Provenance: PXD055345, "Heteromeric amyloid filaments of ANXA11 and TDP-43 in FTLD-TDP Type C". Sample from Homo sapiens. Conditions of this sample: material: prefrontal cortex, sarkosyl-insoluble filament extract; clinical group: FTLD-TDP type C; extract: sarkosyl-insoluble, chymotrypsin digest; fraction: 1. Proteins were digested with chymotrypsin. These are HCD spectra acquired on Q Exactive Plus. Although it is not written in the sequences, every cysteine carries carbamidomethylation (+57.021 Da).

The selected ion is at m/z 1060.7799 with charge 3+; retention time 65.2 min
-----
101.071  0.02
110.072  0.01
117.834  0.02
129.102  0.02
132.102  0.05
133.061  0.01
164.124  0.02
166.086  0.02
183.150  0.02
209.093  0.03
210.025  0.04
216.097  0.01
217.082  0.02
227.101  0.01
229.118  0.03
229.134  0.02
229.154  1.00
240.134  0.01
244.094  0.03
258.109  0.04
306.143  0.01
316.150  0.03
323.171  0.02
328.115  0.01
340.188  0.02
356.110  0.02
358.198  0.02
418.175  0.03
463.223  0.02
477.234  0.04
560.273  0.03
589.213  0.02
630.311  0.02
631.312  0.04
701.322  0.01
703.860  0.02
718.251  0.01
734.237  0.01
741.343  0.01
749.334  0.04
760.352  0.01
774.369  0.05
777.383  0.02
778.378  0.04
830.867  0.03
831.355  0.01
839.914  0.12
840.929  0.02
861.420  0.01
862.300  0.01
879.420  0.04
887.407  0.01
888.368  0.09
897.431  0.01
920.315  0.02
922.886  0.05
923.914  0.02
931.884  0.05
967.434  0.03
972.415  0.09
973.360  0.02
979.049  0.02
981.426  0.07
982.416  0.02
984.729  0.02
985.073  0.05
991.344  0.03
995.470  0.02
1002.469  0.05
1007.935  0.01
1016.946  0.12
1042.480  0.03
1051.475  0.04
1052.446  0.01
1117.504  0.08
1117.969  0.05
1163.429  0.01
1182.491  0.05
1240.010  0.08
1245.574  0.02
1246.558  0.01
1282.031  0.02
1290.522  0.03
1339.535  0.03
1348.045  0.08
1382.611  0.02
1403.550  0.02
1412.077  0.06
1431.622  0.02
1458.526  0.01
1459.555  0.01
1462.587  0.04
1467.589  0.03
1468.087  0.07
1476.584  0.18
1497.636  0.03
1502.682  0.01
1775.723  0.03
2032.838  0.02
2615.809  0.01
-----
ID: SLRSQSDLDDQHDYDSVASDEDTDQEPL (high, 99%)
Theoretical neutral mass: 3179.3287 Da | Precursor mass error: -3.4 ppm | Explained intensity: 70% | Bonds covered: 19 of 27 | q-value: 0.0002 | Protein: ARF GTPase-activating protein GIT1 (GIT1, Q9Y2X7) | Organism: Homo sapiens | Stretches of unproven order: S1-D7, L8-D9, S19-D20
Fragment ions: immonium Q 101.071, immonium H 110.072, y1 132.102, int EP-H2O 209.093, int SQ 216.097, int DT 217.082, int EP 227.101, int DL 229.118, y2 229.154, int DQ 244.094, int QE 258.109, int SDL 316.150, y3-H2O 340.188, y3 358.198, b13++ 749.334, b7 774.369, b14++ 830.867, b15++ 888.368, b16-H2O++ 922.886, b16++ 931.884, b17-H2O++ 972.415, b17++ 981.426, b9 1002.469, b18-H2O++ 1007.935, b18++ 1016.946, b19-H2O++ 1051.475, b10 1117.504, b20++ 1117.969, b21++ 1182.491, b22++ 1240.010, b11 1245.574, b23-NH3++ 1282.031, b23++ 1290.522, b24-NH3++ 1339.535, b24++ 1348.045, b12 1382.611, b25-NH3++ 1403.550, b25++ 1412.077, b26-H2O++ 1467.589, b26-NH3++ 1468.087, b26++ 1476.584, b13 1497.636, b15 1775.723